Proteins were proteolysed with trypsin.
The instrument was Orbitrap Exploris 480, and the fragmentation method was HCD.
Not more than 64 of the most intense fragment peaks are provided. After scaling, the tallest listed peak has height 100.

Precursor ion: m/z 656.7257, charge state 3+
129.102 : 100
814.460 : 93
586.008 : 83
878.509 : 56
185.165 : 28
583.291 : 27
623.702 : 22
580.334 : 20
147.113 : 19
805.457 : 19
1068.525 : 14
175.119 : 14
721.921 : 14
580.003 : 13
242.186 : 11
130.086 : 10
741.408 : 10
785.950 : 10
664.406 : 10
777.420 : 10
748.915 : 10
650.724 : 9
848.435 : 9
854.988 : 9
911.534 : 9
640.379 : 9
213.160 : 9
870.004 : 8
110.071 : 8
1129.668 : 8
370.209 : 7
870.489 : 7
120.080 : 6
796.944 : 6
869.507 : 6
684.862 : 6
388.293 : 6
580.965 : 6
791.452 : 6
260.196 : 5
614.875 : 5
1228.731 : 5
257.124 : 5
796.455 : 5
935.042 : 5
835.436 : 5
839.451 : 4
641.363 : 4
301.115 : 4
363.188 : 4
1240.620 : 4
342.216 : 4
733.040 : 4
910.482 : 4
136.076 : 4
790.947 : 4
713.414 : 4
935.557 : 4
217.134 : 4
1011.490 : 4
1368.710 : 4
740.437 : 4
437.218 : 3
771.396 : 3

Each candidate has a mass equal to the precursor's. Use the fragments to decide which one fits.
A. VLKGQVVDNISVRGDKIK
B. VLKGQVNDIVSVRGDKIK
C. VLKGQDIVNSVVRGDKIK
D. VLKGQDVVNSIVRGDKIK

D (VLKGQDVVNSIVRGDKIK).

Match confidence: very strong, 99%
Peak labels: 129.102 = y1-H2O | 130.086 = y1-NH3 | 147.113 = y1 | 185.165 = a2 | 213.160 = b2 | 242.186 = y2-H2O | 260.196 = y2 | 301.115 = int. GQD | 388.293 = y3 | 586.008 = y16+++ | 614.875 = y11++ | 623.702 = y17+++ | 641.363 = b6 | 650.724 = precursor-H2O+++ | 664.406 = y12++ | 713.414 = y13-NH3++ | 721.921 = y13++ | 740.437 = b7 | 785.950 = y14++ | 790.947 = b15++ | 791.452 = b15++ isotope | 805.457 = y15-H2O++ | 814.460 = y15++ | 854.988 = b16++ | 869.507 = y16-H2O++ | 870.004 = y16-NH3++ | 878.509 = y16++ | 911.534 = b17++ | 935.042 = y17++ | 1129.668 = y10 | 1228.731 = y11